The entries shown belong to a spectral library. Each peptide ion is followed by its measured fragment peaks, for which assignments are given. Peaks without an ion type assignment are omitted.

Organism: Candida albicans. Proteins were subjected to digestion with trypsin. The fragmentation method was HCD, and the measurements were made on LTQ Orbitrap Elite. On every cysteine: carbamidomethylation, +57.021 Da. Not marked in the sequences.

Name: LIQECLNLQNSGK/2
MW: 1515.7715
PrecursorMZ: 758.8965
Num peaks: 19
101.072 71 Q immonium
129.103 100 y_1-H2O+
130.087 32 y_1-NH3+
133.044 51 C(cam) immonium
147.114 67 y_1+
199.182 85 a_2+
204.136 21 y_2+
227.177 35 b_2+
291.168 19 y_3+
341.220 35 internal-LNL
405.213 28 y_4+
533.272 42 y_5+
636.810 30 y_11-H2O++
646.359 27 y_6+
873.492 17 y_8+
1033.518 27 y_9+
1162.564 22 y_10+
1273.592 19 y_11-NH3+
1290.636 16 y_11+
Chance of being right: 99%

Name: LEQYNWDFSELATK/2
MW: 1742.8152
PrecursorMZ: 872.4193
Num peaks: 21
101.072 75 Q immonium
102.056 21 E immonium
120.082 100 F immonium
129.103 92 y_1-H2O+
130.087 33 y_1-NH3+
136.077 74 Y immonium
147.114 67 y_1+
159.093 50 W immonium
215.141 54 a_2+
243.135 34 b_2+
248.162 30 y_2+
319.199 28 y_3+
371.196 36 b_3+
432.286 18 y_4+
648.368 24 y_6+
795.432 25 y_7+
910.457 40 y_8+
1096.536 23 y_9+
1210.583 18 y_10+
1373.644 17 y_11+
1374.641 17 y_11+ isotope
Chance of being right: 99%

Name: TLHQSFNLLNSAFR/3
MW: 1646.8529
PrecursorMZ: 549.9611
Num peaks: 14
101.072 18 Q immonium
110.072 23 H immonium
120.082 100 F immonium
175.120 23 y_1+
215.140 10 b_2+
305.163 10 y_2-NH3+
352.200 11 b_3+
480.260 30 b_4+
567.296 8 b_5+
577.278 15 y_5-NH3+
594.303 79 y_5+
707.388 28 y_6+
828.404 23 b_7+
941.490 11 b_8+
Chance of being right: 99%

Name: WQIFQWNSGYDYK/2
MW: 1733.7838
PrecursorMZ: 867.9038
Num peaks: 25
101.072 26 Q immonium
120.082 39 F immonium
129.103 30 y_1-H2O+
130.087 16 y_1-NH3+
136.077 77 Y immonium
147.114 27 y_1+
159.093 100 W immonium
214.156 12 internal-QI-CO
242.152 10 internal-QI
276.135 8 internal-FQ
287.153 9 a_2+
298.121 37 b_2-NH3+
310.178 23 y_2+
315.147 71 b_2+
389.221 7 internal-QIF
425.206 9 y_3+
428.230 9 b_3+
645.292 11 y_5+
732.322 13 y_6+
846.369 16 y_7+
1032.449 14 y_8+
1143.476 9 y_9-NH3+
1307.581 17 y_10+
1420.670 11 y_11+
1421.667 17 y_11+ isotope
Chance of being right: 99%

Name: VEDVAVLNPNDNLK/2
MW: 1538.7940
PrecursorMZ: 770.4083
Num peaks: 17
102.056 14 E immonium
129.103 79 y_1-H2O+
130.087 37 y_1-NH3+
147.114 53 y_1+
201.125 45 a_2+
229.120 47 b_2+
327.132 13 internal-PND
344.148 100 b_3+
385.212 16 internal-DVAV
441.175 14 internal-NPND
514.254 30 b_5+
683.338 16 y_6-NH3+
700.368 85 y_6+
814.413 41 y_7+
927.497 51 y_8+
1026.571 21 y_9+
1097.600 29 y_10+
Chance of being right: 99%

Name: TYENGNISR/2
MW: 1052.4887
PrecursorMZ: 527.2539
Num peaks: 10
102.056 11 E immonium
136.077 53 Y immonium
175.120 15 y_1+
237.125 100 a_2+
265.120 11 b_2+
546.300 8 y_5+
660.348 31 y_6+
771.375 7 y_7-H2O+
772.364 8 y_7-NH3+
789.389 50 y_7+
Chance of being right: 99%